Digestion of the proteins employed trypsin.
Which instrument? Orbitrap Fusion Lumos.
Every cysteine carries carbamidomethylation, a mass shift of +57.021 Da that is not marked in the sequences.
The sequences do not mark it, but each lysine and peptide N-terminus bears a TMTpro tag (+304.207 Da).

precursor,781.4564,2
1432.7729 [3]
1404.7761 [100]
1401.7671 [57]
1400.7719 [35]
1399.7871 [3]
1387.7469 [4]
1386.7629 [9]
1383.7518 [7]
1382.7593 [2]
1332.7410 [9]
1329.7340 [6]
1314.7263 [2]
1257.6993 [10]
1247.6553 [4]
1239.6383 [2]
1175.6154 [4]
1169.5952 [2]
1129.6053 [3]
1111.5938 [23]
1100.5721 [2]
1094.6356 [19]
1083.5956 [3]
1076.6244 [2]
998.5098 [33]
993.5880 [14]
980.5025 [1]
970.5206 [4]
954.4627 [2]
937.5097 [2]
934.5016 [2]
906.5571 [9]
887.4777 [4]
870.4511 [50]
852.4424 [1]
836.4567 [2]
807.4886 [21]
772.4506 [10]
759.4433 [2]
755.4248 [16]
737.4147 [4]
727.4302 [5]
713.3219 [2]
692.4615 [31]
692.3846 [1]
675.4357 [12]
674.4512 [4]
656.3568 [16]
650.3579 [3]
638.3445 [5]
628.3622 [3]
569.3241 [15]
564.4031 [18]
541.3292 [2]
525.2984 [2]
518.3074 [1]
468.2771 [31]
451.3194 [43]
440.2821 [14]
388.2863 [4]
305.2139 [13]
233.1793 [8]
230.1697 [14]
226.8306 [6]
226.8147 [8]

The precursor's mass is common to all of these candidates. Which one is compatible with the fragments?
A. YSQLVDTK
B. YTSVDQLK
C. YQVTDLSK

B, which is YTSVDQLK. Counting the matched b and y ions gives 5 for A, 14 for B and 4 for C.

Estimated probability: 0.99
Annotated peaks: 870.4511 b5 | 451.3194 y1 | 998.5098 b6 | 468.2771 b1 | 692.4615 y3 | 1111.5938 b7 | 807.4886 y4 | 1094.6356 y7 | 564.4031 y2 | 656.3568 b3 | 755.4248 b4 | 569.3241 b2 | 993.5880 y6 | 440.2821 a1 | 305.2139 whole tag | 675.4357 y3-NH3 | 772.4506 prec-H2O^2 | 906.5571 y5 | 727.4302 a4 | 638.3445 b3-H2O | 737.4147 b4-H2O | 970.5206 a6 | 674.4512 y3-H2O | 1083.5956 a7 | 628.3622 a3 | 541.3292 a2 | 1076.6244 y7-H2O | 852.4424 b5-H2O | 980.5025 b6-H2O